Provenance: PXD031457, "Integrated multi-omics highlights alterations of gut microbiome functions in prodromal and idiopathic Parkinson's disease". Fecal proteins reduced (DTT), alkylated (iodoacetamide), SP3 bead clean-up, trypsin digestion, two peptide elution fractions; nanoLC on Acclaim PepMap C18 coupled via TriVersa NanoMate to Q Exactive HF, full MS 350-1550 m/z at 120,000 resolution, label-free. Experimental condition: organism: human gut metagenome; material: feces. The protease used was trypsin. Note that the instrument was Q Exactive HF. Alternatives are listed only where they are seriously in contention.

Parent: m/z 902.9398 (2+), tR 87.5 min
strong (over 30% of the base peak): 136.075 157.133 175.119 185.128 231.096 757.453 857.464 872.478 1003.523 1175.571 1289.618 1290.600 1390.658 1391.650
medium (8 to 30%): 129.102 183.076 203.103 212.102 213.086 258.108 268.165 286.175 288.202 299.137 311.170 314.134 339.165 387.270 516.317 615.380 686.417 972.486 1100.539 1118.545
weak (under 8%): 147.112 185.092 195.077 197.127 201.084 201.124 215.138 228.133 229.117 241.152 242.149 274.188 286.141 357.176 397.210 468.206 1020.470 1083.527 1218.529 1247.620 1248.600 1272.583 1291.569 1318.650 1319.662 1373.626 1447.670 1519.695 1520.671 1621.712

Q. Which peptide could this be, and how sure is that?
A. ALTETNGDMDAAVEVLR
How sure: confident

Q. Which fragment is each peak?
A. [(157.133, "a2"), (175.119, "y1"), (185.128, "b2"), (197.127, "internal LT-H2O"), (201.124, "internal VE-CO"), (203.103, "internal TE-CO"), (213.086, "internal TE-H2O"), (215.138, "internal LT"), (229.117, "internal VE"), (231.096, "internal TE"), (242.149, "internal AAV"), (258.108, "internal DAA"), (268.165, "b3-H2O"), (286.175, "b3"), (288.202, "y2"), (357.176, "internal DAAV"), (387.270, "y3"), (397.210, "b4-H2O"), (516.317, "y4"), (615.380, "y5"), (686.417, "y6"), (757.453, "y7"), (872.478, "y8"), (1003.523, "y9"), (1100.539, "y10-H2O"), (1118.545, "y10"), (1175.571, "y11"), (1373.626, "y13-NH3"), (1390.658, "y13"), (1391.650, "y13 isotope"), (1519.695, "y14")]

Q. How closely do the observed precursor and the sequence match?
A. Taking 902.9409 as the calculated m/z, the error equals -1.2 ppm.

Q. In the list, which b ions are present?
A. b2 and b3.

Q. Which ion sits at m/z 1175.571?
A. Identity of m/z 1175.571: y11 - the last 11 residues (GDMDAAVEVLR), charge 1+.

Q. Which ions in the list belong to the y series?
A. y1, y2, y3, y4, y5, y6, y7, y8, y9, y10, y11, y13 and y14.